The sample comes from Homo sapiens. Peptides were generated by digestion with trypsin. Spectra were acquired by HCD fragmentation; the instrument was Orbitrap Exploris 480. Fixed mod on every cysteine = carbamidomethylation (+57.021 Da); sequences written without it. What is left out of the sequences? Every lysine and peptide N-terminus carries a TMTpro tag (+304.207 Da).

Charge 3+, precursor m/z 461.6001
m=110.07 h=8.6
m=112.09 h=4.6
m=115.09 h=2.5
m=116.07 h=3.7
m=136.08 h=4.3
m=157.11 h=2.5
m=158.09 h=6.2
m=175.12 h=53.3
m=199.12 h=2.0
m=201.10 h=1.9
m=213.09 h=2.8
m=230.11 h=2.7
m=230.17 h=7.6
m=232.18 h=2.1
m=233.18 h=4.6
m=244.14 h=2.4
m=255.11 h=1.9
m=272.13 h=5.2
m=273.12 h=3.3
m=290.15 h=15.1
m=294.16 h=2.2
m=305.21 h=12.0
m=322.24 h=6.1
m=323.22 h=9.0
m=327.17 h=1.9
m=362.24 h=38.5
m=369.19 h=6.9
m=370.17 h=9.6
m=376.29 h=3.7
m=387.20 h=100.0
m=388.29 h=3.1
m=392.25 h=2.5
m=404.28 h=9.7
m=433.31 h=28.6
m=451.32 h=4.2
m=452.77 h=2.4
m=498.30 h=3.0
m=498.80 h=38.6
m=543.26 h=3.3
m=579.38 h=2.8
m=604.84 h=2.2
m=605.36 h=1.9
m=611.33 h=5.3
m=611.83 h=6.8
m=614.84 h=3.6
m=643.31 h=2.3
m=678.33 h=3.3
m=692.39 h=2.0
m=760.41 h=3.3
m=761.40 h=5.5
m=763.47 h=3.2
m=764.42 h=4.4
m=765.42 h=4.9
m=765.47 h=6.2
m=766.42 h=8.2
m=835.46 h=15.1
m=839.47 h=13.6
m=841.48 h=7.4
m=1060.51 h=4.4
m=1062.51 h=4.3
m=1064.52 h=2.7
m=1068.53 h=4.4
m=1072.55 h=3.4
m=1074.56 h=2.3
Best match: SGKDPDR
P(correct): 90%
Modified residues: only the fixed ones; Calculated mass: 1381.7811 Da; From protein: Serum amyloid A-4 protein (SAA4, P35542); Residues: 114-120; Organism: Homo sapiens; Order not shown by the fragments: G2-D4
Annotation:
m=110.07 h=8.6 [?]
m=112.09 h=4.6 [R-NH3 immonium]
m=115.09 h=2.5 [?]
m=116.07 h=3.7 [?]
m=136.08 h=4.3 [?]
m=157.11 h=2.5 [y1-H2O]
m=158.09 h=6.2 [y1-NH3]
m=175.12 h=53.3 [y1]
m=199.12 h=2.0 [?]
m=201.10 h=1.9 [?]
m=213.09 h=2.8 [int. DP]
m=230.11 h=2.7 [?]
m=230.17 h=7.6 [?]
m=232.18 h=2.1 [?]
m=233.18 h=4.6 [?]
m=244.14 h=2.4 [?]
m=255.11 h=1.9 [?]
m=272.13 h=5.2 [y2-H2O]
m=273.12 h=3.3 [y2-NH3]
m=290.15 h=15.1 [y2]
m=294.16 h=2.2 [?]
m=305.21 h=12.0 [cleaved tag]
m=322.24 h=6.1 [?]
m=323.22 h=9.0 [?]
m=327.17 h=1.9 [?]
m=362.24 h=38.5 [?]
m=369.19 h=6.9 [y3-H2O]
m=370.17 h=9.6 [y3-NH3]
m=376.29 h=3.7 [?]
m=387.20 h=100.0 [y3]
m=388.29 h=3.1 [?]
m=392.25 h=2.5 [b1]
m=404.28 h=9.7 [?]
m=433.31 h=28.6 [?]
m=451.32 h=4.2 [?]
m=452.77 h=2.4 [?]
m=498.30 h=3.0 [?]
m=498.80 h=38.6 [b4++]
m=543.26 h=3.3 [?]
m=579.38 h=2.8 [?]
m=604.84 h=2.2 [b6++]
m=605.36 h=1.9 [int. GKD]
m=611.33 h=5.3 [?]
m=611.83 h=6.8 [?]
m=614.84 h=3.6 [?]
m=643.31 h=2.3 [?]
m=678.33 h=3.3 [?]
m=692.39 h=2.0 [?]
m=760.41 h=3.3 [?]
m=761.40 h=5.5 [?]
m=763.47 h=3.2 [?]
m=764.42 h=4.4 [?]
m=765.42 h=4.9 [?]
m=765.47 h=6.2 [?]
m=766.42 h=8.2 [?]
m=835.46 h=15.1 [?]
m=839.47 h=13.6 [?]
m=841.48 h=7.4 [?]
m=1060.51 h=4.4 [?]
m=1062.51 h=4.3 [?]
m=1064.52 h=2.7 [?]
m=1068.53 h=4.4 [?]
m=1072.55 h=3.4 [?]
m=1074.56 h=2.3 [?]